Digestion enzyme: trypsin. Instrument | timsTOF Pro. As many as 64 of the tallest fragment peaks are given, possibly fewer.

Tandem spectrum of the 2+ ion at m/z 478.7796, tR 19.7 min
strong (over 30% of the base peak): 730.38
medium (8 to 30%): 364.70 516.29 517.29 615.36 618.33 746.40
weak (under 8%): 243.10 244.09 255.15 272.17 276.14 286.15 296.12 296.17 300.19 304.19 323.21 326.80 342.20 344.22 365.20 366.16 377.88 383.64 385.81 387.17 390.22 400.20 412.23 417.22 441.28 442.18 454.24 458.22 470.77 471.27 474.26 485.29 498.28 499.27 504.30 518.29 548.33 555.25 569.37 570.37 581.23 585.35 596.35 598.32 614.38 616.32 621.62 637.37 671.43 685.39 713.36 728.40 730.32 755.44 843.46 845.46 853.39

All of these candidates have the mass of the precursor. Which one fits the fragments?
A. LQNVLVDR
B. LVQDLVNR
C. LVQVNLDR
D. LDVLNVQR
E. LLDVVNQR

Final answer: E, LLDVVNQR. b and y ions matched in the spectrum: 1 for A, 1 for B, 1 for C, 3 for D and 7 for E.

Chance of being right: 99%
Explained peaks: 730.38 = y6; 516.29 = y4; 615.36 = y5; 342.20 = b3; 843.46 = y7; 417.22 = y3; 598.32 = y5-17; 713.36 = y6-17; 400.20 = y3-17; 637.37 = b6-17; 441.28 = b4; 498.28 = y4-18; 286.15 = y2-17
Looks chimeric with: LVQFQAPR, 2+, precursor 479.78. Ions: 471.27 = y4; 618.33 = y5; 746.40 = y6; 845.46 = y7